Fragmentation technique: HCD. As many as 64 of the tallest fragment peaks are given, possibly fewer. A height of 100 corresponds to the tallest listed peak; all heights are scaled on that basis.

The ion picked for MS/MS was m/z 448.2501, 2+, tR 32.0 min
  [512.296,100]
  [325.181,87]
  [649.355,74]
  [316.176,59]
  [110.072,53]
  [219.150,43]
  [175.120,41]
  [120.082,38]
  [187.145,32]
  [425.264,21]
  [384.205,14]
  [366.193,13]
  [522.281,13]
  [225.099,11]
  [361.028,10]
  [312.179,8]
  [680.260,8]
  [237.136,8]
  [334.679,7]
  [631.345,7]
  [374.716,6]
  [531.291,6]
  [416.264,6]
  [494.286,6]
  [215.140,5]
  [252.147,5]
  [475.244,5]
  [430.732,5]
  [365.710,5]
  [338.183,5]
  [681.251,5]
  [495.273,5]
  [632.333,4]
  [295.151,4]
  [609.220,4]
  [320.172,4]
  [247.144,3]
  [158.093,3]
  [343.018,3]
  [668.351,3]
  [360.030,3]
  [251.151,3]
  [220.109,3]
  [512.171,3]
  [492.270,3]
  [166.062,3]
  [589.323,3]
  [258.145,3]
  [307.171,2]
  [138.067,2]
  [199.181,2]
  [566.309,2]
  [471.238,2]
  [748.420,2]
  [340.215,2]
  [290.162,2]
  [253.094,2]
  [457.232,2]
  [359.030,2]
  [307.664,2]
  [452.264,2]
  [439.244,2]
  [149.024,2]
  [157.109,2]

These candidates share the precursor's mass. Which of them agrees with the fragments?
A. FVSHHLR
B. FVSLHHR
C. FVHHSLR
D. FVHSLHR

D - FVHSLHR. Matched b and y fragment ions: 8 for A, 7 for B, 8 for C and 11 for D.

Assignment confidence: very strong, 99%
Peak identities:
110.072,immonium H
120.082,immonium F
157.109,y1-H2O
158.093,y1-NH3
175.120,y1
219.150,a2
225.099,int. HS
237.136,int. VH
247.144,b2
251.151,int. LH
295.151,y2-NH3
312.179,y2
316.176,y5-H2O^2
320.172,int. HSL-H2O
325.181,y5^2
338.183,int. HSL
365.710,y6-H2O^2
366.193,b3-H2O
374.716,y6^2
384.205,b3
425.264,y3
439.244,p-H2O^2
471.238,b4
475.244,int. HSLH
494.286,y4-H2O
495.273,y4-NH3
512.296,y4
566.309,b5-H2O
631.345,y5-H2O
632.333,y5-NH3
649.355,y5
748.420,y6